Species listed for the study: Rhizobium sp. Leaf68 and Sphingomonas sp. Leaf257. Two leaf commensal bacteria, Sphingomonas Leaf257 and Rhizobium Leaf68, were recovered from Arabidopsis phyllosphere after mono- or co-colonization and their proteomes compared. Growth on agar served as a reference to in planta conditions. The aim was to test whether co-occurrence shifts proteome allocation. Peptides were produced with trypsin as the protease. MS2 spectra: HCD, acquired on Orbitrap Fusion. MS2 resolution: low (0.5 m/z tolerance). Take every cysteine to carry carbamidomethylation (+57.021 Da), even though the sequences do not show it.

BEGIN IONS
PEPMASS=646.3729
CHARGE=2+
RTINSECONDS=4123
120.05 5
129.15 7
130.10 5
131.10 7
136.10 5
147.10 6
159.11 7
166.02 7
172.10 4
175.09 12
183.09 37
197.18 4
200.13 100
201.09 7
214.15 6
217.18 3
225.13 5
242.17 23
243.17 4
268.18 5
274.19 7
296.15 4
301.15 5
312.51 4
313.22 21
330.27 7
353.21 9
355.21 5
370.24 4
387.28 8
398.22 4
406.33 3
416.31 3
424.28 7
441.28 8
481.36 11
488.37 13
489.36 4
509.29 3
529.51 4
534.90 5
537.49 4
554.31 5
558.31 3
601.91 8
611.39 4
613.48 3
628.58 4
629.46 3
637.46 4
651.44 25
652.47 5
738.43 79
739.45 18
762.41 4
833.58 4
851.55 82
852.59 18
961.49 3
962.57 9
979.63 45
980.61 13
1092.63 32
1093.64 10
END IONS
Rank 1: AQLQLSYTIVR, 99%
Modifications: none
Elemental formula: C58H98N16O17
Calculated monoisotopic mass: 1290.7296 Da
Precursor error: +1.3 ppm
Explained intensity: 77%
Backbone bonds with an ion: 9 of 10
Neutral mass: 1290.731 Da
Annotated peaks:
175.09: y1
274.19: y2
387.28: y3
488.37: y4
651.44: y5
738.43: y6
851.55: y7
979.63: y8
1092.63: y9
200.13: b2
313.22: b3
441.28: b4
554.31: b5
833.58: y7-H2O
961.49: y8-H2O
962.57: y8-NH3
481.36: y8-H2O 2+
601.91: y10-H2O 2+
183.09: b2-NH3
296.15: b3-NH3
424.28: b4-NH3
172.10: a2
637.46: p-H2O 2+
136.10: immonium Y
489.36: y4 isotope
652.47: y5 isotope
739.45: y6 isotope
852.59: y7 isotope
980.61: y8 isotope
1093.64: y9 isotope